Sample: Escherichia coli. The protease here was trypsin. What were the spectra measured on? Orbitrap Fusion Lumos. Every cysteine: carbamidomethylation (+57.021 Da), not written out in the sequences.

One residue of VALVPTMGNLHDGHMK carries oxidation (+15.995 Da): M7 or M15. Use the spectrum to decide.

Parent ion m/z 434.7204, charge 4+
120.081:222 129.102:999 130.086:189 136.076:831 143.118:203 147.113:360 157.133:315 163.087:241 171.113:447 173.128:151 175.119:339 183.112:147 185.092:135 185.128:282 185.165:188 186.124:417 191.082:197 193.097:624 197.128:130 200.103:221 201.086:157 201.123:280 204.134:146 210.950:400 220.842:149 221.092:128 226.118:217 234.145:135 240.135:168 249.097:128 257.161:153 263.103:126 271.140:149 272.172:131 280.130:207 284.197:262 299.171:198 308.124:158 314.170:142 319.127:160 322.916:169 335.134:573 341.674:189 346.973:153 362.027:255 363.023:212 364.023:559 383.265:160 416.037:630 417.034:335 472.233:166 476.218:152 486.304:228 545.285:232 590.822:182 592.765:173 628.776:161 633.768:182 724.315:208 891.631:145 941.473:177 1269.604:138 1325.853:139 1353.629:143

On the basis of y4 at 472.233 and y6 at 724.315, the site that fits is M7, not M15. It is on M7, making the peptide VALVPTM(+15.99)GNLHDGHMK.

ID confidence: very strong
Labelled peaks:
129.102,y1-H2O
171.113,b2
147.113,y1
284.197,b3
724.315,y6
143.118,a2
130.086,y1-NH3
472.233,y4
628.776,y11^2
383.265,b4